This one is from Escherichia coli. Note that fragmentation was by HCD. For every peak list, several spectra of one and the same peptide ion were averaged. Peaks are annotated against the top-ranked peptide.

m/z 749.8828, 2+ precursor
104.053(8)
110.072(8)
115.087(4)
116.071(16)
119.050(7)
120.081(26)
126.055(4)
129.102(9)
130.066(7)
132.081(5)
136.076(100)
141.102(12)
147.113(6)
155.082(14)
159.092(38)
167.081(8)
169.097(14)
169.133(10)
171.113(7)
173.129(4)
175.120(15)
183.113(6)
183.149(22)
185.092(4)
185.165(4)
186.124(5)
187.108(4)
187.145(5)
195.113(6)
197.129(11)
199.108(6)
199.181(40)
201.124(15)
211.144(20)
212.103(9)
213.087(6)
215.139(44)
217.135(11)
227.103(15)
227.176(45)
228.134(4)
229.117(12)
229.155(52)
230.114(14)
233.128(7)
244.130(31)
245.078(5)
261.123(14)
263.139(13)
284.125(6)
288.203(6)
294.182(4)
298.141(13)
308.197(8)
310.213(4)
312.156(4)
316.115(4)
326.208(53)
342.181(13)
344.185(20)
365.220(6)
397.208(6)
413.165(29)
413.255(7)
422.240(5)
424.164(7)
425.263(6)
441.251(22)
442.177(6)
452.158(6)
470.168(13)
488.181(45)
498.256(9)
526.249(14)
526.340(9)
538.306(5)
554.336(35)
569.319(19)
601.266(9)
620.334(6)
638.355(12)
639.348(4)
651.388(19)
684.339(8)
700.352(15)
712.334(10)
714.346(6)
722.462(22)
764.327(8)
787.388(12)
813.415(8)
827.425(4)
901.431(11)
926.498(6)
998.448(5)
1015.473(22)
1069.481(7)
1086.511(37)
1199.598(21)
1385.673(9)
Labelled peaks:
imm(W) 159.092
y10 1086.511
y9 1015.473
y11 1199.598
y5 569.319
y1 175.120
y6 700.352
y7 787.388
y8 901.431
y12 1385.673
imm(M) 104.053
imm(H) 110.072
y12-H2O^2+ 684.339
y10-NH3 1069.481
b3 413.255
y2 288.203
y3 425.263
y9-NH3 998.448
Best hit: LWLANNSMGSHLR, probability 99%
Chemical formula: C65H103N21O18S
Protein: Ribosomal protein S12 methylthiotransferase accessory factor YcaO (ycaO, P75838)
Location: 399-411
Stretches of unproven order: G9-S10